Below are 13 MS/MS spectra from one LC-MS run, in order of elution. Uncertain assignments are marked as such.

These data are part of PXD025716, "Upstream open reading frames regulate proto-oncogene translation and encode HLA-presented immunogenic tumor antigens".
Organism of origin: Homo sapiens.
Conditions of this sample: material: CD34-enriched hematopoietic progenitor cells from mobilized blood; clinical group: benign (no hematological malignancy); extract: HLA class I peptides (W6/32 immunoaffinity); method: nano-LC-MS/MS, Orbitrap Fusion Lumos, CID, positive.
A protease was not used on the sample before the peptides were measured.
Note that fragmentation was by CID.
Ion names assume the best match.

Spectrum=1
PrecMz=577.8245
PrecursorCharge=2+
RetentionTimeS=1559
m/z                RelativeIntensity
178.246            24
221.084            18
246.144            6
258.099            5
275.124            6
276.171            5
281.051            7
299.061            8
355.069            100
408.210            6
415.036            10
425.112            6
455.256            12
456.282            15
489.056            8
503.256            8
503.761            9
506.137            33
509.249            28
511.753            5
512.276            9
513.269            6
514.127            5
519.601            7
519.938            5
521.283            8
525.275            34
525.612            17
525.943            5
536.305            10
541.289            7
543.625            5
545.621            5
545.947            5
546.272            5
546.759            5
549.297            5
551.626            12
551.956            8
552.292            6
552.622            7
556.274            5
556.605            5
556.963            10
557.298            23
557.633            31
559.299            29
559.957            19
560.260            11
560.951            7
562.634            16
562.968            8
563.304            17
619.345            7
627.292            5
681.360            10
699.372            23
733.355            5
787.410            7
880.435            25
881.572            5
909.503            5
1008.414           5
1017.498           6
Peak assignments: 246.144 (y2 +NL); 456.282 (y4 +PL); 619.345 (y5 +Y); 408.210 (b3 +NRH); 536.305 (b4 +K); 699.372 (b5 +Y); 909.503 (b7 +PL); 455.256 (b7^2); 512.276 (b8^2 +N); 681.360 (b5-H2O); 503.761 (b8-NH3^2)
Possible sequences:
* NRHKYPLNL (prob. 90%)
Chemical formula: C52H83N17O13
Calculated mass: 1153.6356 Da
Intensity explained: 14%
Residues whose order the peaks leave open: N1-H3, P6-L7

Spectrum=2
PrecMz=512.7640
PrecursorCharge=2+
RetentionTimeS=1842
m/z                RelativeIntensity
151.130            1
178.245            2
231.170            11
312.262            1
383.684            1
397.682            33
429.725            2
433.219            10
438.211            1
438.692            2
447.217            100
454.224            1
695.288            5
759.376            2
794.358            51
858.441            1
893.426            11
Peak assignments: 231.170 (y2 +VI); 695.288 (b6); 794.358 (b7 +V); 397.682 (b7^2); 893.426 (b8 +V); 447.217 (b8^2); 438.211 (b8-H2O^2)
Possible sequences:
* HHYEGAVVI (prob. 90%)
Chemical formula: C47H69N13O13
Calculated mass: 1023.5138 Da
Intensity explained: 90%
Residues whose order the peaks leave open: H1-A6

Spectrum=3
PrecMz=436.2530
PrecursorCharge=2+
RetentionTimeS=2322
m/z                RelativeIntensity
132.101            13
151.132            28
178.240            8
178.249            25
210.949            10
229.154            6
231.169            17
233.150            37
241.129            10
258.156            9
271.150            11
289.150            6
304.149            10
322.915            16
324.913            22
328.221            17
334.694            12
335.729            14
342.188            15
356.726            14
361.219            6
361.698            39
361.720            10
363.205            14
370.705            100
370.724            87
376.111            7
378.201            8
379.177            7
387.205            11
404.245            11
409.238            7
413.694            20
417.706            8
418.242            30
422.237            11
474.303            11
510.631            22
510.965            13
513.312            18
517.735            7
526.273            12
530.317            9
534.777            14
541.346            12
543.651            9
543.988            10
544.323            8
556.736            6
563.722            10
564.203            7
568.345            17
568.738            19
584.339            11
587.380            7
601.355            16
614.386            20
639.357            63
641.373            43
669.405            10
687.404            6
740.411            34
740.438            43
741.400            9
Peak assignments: 132.101 (y1 +L); 233.150 (y2 +T); 530.317 (y5 +PSL); 601.355 (y6 +A); 271.150 (b2 +NR); 342.188 (b3 +A); 526.273 (b5 +PS); 639.357 (b6 +L); 740.411 (b7 +T); 370.705 (b7^2); 328.221 (y3-H2O); 361.698 (b7-H2O^2)
Possible sequences:
* NRAPSLTL (prob. 99%)
Chemical formula: C37H66N12O12
Calculated mass: 870.4923 Da
Intensity explained: 32%
Residues whose order the peaks leave open: N1-R2, P4-S5

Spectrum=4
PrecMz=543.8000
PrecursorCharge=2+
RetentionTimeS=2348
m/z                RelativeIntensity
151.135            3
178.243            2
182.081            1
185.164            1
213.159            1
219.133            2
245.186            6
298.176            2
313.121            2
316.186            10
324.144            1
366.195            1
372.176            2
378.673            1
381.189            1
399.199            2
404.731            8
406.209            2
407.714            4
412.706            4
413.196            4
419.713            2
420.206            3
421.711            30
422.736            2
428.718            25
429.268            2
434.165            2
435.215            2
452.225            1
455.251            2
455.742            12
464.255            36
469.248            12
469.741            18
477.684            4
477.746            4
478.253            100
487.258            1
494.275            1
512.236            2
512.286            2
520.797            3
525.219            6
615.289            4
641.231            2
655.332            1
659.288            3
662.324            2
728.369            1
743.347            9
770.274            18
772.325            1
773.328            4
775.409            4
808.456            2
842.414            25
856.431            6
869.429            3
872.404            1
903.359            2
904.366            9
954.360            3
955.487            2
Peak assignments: 245.186 (y2 +IL); 381.189 (b3 +HKD); 452.225 (b4 +A); 615.289 (b5 +Y); 743.347 (b6 +Q); 372.176 (b6^2); 842.414 (b7 +V); 421.711 (b7^2); 478.253 (b8^2 +I); 412.706 (b7-H2O^2); 413.196 (b7-NH3^2); 469.248 (b8-H2O^2); 469.741 (b8-NH3^2); 185.164 (internal-VI-CO); 213.159 (internal-VI)
Possible sequences:
* HKDAYQVIL (prob. 99%)
Chemical formula: C50H79N13O14
Calculated mass: 1085.5869 Da
Intensity explained: 50%
Residues whose order the peaks leave open: H1-D3
Probable co-eluting peptide: WHSDDEPSL, 2+, precursor 543.23. Ions: 219.133 (y2); 316.186 (y3); 324.144 (b2); 641.231 (b5); 770.274 (b6); 954.360 (b8)

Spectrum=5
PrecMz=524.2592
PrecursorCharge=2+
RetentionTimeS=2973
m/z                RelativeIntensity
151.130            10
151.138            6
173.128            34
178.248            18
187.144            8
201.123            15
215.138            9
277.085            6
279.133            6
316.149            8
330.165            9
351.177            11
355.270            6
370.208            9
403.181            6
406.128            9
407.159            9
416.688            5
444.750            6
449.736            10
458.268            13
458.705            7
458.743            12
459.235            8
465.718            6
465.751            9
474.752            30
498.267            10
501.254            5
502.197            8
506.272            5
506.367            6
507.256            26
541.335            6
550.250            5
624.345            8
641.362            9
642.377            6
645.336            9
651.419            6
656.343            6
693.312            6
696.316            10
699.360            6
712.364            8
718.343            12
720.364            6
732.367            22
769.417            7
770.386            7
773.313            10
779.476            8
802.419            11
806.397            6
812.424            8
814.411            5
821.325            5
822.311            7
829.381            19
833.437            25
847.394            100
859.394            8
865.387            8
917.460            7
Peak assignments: 370.208 (y3 +THL); 498.267 (y4 +Q); 645.336 (y5 +F); 732.367 (y6 +S); 847.394 (y7 +D); 201.123 (b2 +SL); 316.149 (b3 +D); 403.181 (b4 +S); 550.250 (b5 +F); 829.381 (y7-H2O); 173.128 (a2)
Possible sequences:
* SLDSFQTHL (prob. 99%)
Chemical formula: C46H70N12O16
Calculated mass: 1046.5033 Da
Intensity explained: 33%
Residues whose order the peaks leave open: S1-L2, T7-L9

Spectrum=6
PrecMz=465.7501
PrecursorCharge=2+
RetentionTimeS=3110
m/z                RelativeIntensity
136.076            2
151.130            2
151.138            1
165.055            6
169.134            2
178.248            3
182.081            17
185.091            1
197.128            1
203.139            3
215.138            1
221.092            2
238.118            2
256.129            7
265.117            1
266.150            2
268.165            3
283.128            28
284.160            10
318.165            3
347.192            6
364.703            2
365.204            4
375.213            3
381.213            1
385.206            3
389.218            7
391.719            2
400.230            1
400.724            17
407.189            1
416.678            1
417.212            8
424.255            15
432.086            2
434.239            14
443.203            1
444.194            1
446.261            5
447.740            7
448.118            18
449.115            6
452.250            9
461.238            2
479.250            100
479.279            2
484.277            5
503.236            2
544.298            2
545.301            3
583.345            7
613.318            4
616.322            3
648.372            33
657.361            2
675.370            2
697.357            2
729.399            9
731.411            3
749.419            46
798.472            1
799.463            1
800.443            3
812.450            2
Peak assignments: 182.081 (y1 +Y); 479.250 (y4 +PSI); 675.370 (y6 +PV); 185.091 (b2 +PS); 256.129 (b3 +A); 452.250 (b5 +PV); 749.419 (b8 +PSI); 461.238 (y4-H2O); 657.361 (y6-H2O); 238.118 (b3-H2O); 434.239 (b5-H2O); 731.411 (b8-H2O); 424.255 (a5); 169.134 (internal-PV-CO); 197.128 (internal-PV); 266.150 (internal-VPS-H2O); 268.165 (internal-APV); 284.160 (internal-VPS); 381.213 (internal-PVPS); 136.076 (Imm-Y)
Possible sequences:
* PSAPVPSIY (prob. 40%)
* PSPAVPSIY (prob. 35%)
* other (prob. 25%)
Probable co-eluting peptide: VVDAVVTQV, 2+, precursor 465.27. Ions: 347.192 (y3); 385.206 (b4); 446.261 (y4); 484.277 (b5); 583.345 (b6); 812.450 (b8)

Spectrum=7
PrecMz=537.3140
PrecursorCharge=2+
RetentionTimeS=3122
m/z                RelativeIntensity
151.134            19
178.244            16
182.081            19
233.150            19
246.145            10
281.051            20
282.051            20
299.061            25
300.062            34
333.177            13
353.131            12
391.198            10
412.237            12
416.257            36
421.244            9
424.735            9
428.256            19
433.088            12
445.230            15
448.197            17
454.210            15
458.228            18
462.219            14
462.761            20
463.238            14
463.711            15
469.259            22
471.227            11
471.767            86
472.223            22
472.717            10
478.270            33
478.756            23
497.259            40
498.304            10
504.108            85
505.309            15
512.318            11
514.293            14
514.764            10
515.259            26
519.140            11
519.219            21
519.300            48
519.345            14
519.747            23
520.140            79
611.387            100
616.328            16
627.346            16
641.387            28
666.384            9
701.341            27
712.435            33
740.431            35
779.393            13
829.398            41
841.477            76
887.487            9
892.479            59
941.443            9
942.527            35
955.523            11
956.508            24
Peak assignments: 233.150 (y2 +TI); 463.238 (y4 +TE); 512.318 (b4); 611.387 (b5 +V); 712.435 (b6 +T); 841.477 (b7 +E); 421.244 (b7^2); 942.527 (b8 +T); 471.767 (b8^2); 445.230 (y4-H2O); 412.237 (b7-H2O^2); 462.761 (b8-H2O^2)
Possible sequences:
* RLIEVTETI (prob. 99%)
Chemical formula: C47H84N12O16
Calculated mass: 1072.6128 Da
Intensity explained: 27%
Residues whose order the peaks leave open: R1-E4
Probable co-eluting peptide: FHYPGVQNL, 2+, precursor 537.77. Ions: 246.145 (y2); 448.197 (b3); 627.346 (y6); 701.341 (b6); 829.398 (b7)

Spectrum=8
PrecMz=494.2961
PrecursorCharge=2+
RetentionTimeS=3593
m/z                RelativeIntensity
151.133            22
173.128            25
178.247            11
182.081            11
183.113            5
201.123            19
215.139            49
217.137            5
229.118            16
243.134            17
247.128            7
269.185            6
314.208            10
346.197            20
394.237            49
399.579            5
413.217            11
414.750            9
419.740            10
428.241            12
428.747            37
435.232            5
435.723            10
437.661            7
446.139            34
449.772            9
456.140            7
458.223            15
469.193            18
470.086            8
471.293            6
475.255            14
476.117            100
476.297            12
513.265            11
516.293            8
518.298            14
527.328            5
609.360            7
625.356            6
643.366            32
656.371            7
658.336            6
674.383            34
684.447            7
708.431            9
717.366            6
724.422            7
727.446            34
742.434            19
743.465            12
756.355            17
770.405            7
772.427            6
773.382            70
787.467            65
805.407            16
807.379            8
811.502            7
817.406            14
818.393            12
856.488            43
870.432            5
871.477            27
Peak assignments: 674.383 (y6); 787.467 (y7 +L); 394.237 (y7^2); 201.123 (b2 +SL); 314.208 (b3 +L); 527.328 (b5 +GR); 727.446 (b7 +SL); 856.488 (b8 +E); 428.747 (b8^2); 243.134 (y2-H2O); 656.371 (y6-H2O); 183.113 (b2-H2O); 419.740 (b8-H2O^2); 173.128 (a2)
Possible sequences:
* SLLGRSLEL (prob. 99%)
Chemical formula: C43H78N12O14
Calculated mass: 986.5760 Da
Intensity explained: 32%
Residues whose order the peaks leave open: S1-L2, G4-R5, S6-L7
Probable co-eluting peptide: VITETVVEV, 2+, precursor 494.78. Ions: 247.128 (y2); 346.197 (y3); 643.366 (b6); 742.434 (b7); 871.477 (b8)

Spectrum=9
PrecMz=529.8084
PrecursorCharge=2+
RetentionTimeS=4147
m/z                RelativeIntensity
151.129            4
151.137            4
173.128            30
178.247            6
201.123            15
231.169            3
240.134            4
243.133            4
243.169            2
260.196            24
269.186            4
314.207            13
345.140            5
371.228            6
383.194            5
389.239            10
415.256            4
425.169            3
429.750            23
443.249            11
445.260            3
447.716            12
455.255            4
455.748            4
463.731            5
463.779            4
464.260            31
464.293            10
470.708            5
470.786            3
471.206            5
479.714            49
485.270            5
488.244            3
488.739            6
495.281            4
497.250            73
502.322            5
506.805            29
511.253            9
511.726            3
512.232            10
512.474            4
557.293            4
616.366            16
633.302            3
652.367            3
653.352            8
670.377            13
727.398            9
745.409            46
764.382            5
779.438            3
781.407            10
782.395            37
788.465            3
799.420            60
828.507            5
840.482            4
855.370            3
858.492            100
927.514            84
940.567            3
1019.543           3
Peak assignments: 260.196 (y2 +KI); 389.239 (y3 +E); 502.322 (y4 +L); 616.366 (y5 +N); 745.409 (y6 +E); 858.492 (y7 +L); 429.750 (y7^2); 201.123 (b2 +SL); 314.207 (b3 +L); 443.249 (b4 +E); 557.293 (b5 +N); 670.377 (b6 +L); 799.420 (b7 +E); 927.514 (b8 +K); 464.260 (b8^2); 243.169 (y2-NH3); 371.228 (y3-H2O); 727.398 (y6-H2O); 840.482 (y7-H2O); 652.367 (b6-H2O); 653.352 (b6-NH3); 781.407 (b7-H2O); 782.395 (b7-NH3); 455.255 (b8-H2O^2); 455.748 (b8-NH3^2); 173.128 (a2); 415.256 (a4); 243.133 (internal-LE); 485.270 (internal-NLEK)
Possible sequences:
* SLLENLEKI (prob. 90%)
Chemical formula: C47H83N11O16
Calculated mass: 1057.6019 Da
Intensity explained: 66%
Residues whose order the peaks leave open: S1-L2

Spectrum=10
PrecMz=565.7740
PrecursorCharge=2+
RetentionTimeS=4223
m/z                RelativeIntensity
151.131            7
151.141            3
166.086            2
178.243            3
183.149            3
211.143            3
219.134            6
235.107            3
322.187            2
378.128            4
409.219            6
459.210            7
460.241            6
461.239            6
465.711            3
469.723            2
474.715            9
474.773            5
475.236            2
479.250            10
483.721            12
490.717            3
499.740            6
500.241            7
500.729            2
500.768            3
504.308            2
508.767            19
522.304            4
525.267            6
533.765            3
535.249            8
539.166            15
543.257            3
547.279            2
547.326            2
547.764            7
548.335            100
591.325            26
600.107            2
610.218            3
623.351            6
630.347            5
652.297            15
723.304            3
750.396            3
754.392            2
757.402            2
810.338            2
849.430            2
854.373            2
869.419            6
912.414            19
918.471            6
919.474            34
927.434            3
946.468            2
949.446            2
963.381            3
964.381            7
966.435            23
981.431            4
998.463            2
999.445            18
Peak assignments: 219.134 (y2 +SL); 479.250 (y4 +PY); 652.297 (b5); 912.414 (b7 +PY); 999.445 (b8 +S); 461.239 (y4-H2O); 981.431 (b8-H2O)
Possible sequences:
* YPVEYPYSL (prob. 90%)
Chemical formula: C56H75N9O16
Calculated mass: 1129.5332 Da
Intensity explained: 15%
Residues whose order the peaks leave open: Y1-Y5, P6-Y7
Probable co-eluting peptide: DFDMTLSRF, 2+, precursor 566.26. Ions: 166.086 (y1); 322.187 (y2); 378.128 (b3); 409.219 (y3); 522.304 (y4); 610.218 (b5); 623.351 (y5); 723.304 (b6); 754.392 (y6); 810.338 (b7); 869.419 (y7); 966.435 (b8)

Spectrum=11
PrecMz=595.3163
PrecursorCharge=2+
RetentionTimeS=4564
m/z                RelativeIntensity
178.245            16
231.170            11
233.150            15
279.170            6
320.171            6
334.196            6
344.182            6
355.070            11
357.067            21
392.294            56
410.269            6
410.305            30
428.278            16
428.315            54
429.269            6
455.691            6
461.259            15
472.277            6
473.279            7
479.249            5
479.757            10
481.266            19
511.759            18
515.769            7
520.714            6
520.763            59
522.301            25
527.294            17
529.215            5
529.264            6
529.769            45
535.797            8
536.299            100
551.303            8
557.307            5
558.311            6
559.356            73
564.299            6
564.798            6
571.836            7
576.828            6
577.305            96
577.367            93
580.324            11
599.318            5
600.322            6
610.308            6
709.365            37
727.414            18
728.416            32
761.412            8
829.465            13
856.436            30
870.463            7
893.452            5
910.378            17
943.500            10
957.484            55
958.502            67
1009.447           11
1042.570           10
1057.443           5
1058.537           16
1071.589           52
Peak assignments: 233.150 (y2 +TL); 334.196 (y3 +T); 481.266 (y4 +F); 610.308 (y5 +E); 870.463 (y7 +FL); 320.171 (b2 +YR); 580.324 (b4 +FL); 709.365 (b5 +E); 856.436 (b6 +F); 957.484 (b7 +T); 479.249 (b7^2); 1058.537 (b8 +T); 529.769 (b8^2); 520.763 (b8-H2O^2)
Possible sequences:
* YRFLEFTTL (prob. 99%)
Chemical formula: C58H84N12O15
Calculated mass: 1188.6179 Da
Intensity explained: 23%
Residues whose order the peaks leave open: Y1-R2, F3-L4

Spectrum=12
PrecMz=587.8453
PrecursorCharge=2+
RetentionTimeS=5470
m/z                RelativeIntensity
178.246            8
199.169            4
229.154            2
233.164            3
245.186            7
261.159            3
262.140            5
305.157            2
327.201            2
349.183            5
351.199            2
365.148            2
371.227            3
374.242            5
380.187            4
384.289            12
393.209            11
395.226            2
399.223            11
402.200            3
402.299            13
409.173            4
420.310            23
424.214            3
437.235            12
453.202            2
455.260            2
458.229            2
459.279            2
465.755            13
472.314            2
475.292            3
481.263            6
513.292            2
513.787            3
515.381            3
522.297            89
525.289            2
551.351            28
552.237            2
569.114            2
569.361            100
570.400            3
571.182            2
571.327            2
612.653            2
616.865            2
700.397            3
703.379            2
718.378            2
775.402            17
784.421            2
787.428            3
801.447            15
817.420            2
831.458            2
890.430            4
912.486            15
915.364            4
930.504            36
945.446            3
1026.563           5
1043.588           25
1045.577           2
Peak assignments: 245.186 (y2 +LL); 472.314 (y4 +NL); 700.397 (y6 +NN); 801.447 (y7 +T); 261.159 (b2 +FL); 374.242 (b3 +L); 475.292 (b4 +T); 703.379 (b6 +NN); 817.420 (b7 +N); 930.504 (b8 +L); 1043.588 (b9 +L); 784.421 (y7-NH3); 571.327 (b5-H2O); 912.486 (b8-H2O); 1026.563 (b9-NH3); 233.164 (a2); 455.260 (internal-NNLL)
Possible sequences:
* FLLTNNNLLL (prob. 99%)
Chemical formula: C55H91N13O15
Calculated mass: 1173.6758 Da
Intensity explained: 23%
Residues whose order the peaks leave open: F1-L2

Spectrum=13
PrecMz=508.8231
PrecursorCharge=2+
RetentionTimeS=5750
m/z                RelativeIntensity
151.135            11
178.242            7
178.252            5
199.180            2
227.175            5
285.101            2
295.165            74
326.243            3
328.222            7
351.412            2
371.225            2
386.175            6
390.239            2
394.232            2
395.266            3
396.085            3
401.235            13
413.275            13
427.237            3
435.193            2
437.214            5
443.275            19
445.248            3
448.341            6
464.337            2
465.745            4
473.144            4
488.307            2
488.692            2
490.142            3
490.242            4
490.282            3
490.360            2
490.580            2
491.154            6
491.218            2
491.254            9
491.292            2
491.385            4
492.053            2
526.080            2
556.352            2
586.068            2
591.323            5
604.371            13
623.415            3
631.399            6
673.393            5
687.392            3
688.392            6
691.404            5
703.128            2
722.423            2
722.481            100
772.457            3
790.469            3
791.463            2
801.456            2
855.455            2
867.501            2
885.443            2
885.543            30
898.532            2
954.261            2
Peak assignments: 295.165 (y2 +YL); 394.232 (y3 +V); 604.371 (y5 +PL); 691.404 (y6 +S); 790.469 (y7 +V); 227.175 (b2 +IL); 326.243 (b3 +V); 413.275 (b4 +S); 623.415 (b6 +PL); 722.481 (b7 +V); 885.543 (b8 +Y); 673.393 (y6-H2O); 772.457 (y7-H2O); 395.266 (b4-H2O); 199.180 (a2)
Possible sequences:
* ILVSPLVYL (prob. 99%)
Chemical formula: C51H85N9O12
Calculated mass: 1015.6318 Da
Intensity explained: 58%
Residues whose order the peaks leave open: P5-L6